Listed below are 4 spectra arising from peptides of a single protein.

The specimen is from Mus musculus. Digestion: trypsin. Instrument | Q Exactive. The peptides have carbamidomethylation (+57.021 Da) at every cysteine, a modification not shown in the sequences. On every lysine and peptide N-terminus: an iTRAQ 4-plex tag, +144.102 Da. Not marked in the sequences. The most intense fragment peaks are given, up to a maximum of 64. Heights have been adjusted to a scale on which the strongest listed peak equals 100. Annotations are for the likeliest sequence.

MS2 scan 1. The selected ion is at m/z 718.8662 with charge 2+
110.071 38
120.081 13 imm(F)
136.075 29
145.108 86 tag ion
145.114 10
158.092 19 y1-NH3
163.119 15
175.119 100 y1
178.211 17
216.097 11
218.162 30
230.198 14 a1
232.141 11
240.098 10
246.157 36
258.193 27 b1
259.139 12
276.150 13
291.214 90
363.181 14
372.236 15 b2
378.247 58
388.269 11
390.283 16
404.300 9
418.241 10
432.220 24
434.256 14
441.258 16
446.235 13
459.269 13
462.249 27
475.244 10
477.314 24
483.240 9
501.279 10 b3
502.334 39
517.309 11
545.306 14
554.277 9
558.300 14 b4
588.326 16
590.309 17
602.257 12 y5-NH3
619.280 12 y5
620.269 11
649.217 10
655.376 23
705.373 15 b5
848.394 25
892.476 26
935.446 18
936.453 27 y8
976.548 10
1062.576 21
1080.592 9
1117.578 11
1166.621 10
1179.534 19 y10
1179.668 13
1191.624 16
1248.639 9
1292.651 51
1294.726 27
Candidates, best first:
#1 LNEGFISQNDR: secure

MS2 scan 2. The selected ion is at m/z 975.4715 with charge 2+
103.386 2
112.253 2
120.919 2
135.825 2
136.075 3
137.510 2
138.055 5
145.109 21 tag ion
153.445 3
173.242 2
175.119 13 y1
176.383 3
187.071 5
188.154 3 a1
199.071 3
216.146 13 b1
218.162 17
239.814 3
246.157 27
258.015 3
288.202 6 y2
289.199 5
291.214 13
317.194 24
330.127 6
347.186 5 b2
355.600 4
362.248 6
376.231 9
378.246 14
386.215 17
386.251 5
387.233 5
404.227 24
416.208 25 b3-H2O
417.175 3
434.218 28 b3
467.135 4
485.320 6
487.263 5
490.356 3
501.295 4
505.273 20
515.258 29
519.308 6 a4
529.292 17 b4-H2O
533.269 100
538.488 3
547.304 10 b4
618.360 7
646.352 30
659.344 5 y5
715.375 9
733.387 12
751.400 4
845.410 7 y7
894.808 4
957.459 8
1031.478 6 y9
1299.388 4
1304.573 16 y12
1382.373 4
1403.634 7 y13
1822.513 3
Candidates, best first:
#1 AMSLVSGEGEGEQNEIR: secure

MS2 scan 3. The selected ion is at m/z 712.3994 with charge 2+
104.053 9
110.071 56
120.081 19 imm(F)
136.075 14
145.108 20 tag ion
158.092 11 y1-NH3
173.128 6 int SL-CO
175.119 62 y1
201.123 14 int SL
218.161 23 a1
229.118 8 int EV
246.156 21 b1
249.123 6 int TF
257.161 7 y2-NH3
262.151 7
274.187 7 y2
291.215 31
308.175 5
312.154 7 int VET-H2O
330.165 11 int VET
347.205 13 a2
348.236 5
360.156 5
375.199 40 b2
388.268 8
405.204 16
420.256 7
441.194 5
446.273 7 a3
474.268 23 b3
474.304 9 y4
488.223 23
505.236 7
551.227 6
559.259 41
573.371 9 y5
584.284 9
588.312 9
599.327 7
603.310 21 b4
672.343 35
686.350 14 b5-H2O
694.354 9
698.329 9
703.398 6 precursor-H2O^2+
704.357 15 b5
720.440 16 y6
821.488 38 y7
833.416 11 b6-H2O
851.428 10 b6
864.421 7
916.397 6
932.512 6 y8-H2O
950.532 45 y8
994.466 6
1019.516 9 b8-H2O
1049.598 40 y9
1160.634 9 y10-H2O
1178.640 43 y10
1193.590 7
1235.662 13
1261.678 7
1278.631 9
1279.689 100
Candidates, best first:
#1 TEVETFVSLVR: secure

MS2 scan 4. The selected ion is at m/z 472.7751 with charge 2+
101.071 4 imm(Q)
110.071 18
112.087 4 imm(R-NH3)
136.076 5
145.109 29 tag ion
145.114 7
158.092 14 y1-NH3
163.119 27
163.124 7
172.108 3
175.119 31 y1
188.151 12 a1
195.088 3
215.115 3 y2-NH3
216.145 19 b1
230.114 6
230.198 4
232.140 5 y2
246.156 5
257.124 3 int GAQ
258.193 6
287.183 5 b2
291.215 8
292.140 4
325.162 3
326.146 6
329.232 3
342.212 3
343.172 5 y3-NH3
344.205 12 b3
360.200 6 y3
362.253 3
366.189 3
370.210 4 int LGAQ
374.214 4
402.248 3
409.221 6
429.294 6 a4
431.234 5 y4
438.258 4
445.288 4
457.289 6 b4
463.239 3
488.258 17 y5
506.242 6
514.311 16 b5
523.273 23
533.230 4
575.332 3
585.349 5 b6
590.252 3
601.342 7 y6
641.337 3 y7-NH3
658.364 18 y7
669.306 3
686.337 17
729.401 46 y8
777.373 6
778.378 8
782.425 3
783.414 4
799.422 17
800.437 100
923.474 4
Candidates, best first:
#1 AAGLGAQGR: secure

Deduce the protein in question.
Inositol 1,4,5-trisphosphate-gated calcium channel ITPR3 (Itpr3, P70227).